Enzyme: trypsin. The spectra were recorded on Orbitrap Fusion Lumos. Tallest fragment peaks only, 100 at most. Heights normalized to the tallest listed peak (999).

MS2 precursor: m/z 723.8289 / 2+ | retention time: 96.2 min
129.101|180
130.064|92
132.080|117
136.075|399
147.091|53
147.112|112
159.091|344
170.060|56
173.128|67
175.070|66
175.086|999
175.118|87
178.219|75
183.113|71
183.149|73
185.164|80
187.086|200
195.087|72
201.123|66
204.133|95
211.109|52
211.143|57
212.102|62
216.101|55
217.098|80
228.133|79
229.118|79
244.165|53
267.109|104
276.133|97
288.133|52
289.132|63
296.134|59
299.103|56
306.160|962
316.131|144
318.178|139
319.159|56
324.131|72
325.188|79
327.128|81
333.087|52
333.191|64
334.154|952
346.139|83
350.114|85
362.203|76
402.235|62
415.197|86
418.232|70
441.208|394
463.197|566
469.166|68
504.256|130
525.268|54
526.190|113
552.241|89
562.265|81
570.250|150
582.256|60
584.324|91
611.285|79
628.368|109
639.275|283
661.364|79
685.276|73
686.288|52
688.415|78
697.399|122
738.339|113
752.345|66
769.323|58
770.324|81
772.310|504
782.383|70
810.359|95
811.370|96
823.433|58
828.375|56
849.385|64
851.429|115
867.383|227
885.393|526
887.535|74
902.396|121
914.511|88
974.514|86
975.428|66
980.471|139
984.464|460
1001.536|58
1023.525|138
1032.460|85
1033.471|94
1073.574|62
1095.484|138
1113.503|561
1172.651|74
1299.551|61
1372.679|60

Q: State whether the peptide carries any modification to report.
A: No.

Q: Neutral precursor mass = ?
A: 1445.643 Da, where the mass equals 2 times (m/z − 1.00728).

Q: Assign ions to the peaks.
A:
- imm(W), 159.091
- IS-CO internal, 173.128
- IS-H2O internal, 183.113
- HG internal, 195.087
- IS internal, 201.123
- y2-H2O, 229.118
- EH internal, 267.109
- WE-CO internal, 288.133
- a2, 306.160
- WE internal, 316.131
- EHG internal, 324.131
- b2, 334.154
- WEV internal, 415.197
- y4, 441.208
- b3, 463.197
- SDEH internal, 469.166
- y5-H2O, 552.241
- b4, 562.265
- y5, 570.250
- y6, 685.276
- y7, 772.310
- y8-H2O, 867.383
- y8, 885.393
- y9, 984.464
- y10-H2O, 1095.484
- y10, 1113.503

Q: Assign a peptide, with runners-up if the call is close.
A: FWEVISDEHGID - almost certain

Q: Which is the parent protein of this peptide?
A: Tubulin beta-3 chain (TUBB3, Q13509), residues 20 to 31; the same sequence is also encoded elsewhere (other genes: 6).

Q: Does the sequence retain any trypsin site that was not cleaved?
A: None were missed.

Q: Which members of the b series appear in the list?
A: b2, b3 and b4.

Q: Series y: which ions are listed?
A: y4, y5, y6, y7, y8, y9 and y10.